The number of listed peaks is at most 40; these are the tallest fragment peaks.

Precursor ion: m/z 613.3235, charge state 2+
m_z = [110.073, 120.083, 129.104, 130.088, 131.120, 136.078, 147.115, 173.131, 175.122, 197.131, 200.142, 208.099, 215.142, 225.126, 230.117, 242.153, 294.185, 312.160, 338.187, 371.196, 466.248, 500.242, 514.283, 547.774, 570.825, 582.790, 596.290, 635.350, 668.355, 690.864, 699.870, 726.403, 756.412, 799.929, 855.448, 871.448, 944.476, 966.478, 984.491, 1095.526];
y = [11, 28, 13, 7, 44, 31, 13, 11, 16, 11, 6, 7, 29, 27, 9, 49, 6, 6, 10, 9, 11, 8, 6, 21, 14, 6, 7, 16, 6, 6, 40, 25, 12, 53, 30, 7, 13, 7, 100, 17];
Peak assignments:
y1 +R 175.122
y2 +Y 338.187
y3 +Q 466.248
y5 +IF 726.403
y6 +E 855.448
y7 +E 984.491
b2 +LQ 242.153
b3 +E 371.196
b4 +E 500.242
y7-H2O 966.478
y8-NH3 1095.526
y8-H2O(2+) 547.774
b2-NH3 225.126
F immonium 120.083
Y immonium 136.078
Matches:
  LQEEIFQYR - 99%
Modifications: none
Chemical formula: C56H84N14O17
Theoretical neutral mass: 1224.6139 Da
Cleavages seen: 6 of 8
Observed mass: 1224.632 Da
Residues whose order the peaks leave open: L1-Q2, I5-F6

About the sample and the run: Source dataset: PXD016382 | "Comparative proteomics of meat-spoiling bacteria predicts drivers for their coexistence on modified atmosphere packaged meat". Experimental condition: material: bacterial cells; medium: meat simulation medium; time: exponential growth phase. The enzyme used for digestion was trypsin. Spectra from Q Exactive HF-X, fragmentation method HCD.